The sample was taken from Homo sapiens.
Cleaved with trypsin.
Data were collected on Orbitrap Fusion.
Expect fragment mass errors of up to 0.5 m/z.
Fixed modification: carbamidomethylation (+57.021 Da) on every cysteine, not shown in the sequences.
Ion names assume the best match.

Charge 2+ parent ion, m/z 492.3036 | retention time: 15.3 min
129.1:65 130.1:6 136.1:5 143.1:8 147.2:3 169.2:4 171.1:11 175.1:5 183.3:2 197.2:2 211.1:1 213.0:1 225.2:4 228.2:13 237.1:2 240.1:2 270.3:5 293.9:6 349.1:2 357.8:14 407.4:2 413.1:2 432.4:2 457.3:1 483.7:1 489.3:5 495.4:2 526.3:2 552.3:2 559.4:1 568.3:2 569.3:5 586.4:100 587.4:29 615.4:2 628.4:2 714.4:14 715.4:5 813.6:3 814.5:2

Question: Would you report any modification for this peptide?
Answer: No, none.

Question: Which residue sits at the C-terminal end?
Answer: That is arginine (R).

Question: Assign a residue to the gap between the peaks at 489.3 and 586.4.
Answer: That is a gap of 97.1, so it matches proline (P) (residue mass 97.1).

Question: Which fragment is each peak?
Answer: {"175.1": "y1", "489.3": "y5", "586.4": "y6", "293.9": "y6²⁺", "714.4": "y7", "357.8": "y7²⁺", "813.6": "y8", "171.1": "b2", "552.3": "b6", "569.3": "y6-NH3", "143.1": "a2", "587.4": "y6 iso1", "715.4": "y7 iso1", "814.5": "y8 iso1"}

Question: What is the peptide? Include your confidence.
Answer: GLVKPGGSLR
Match probability: 0.99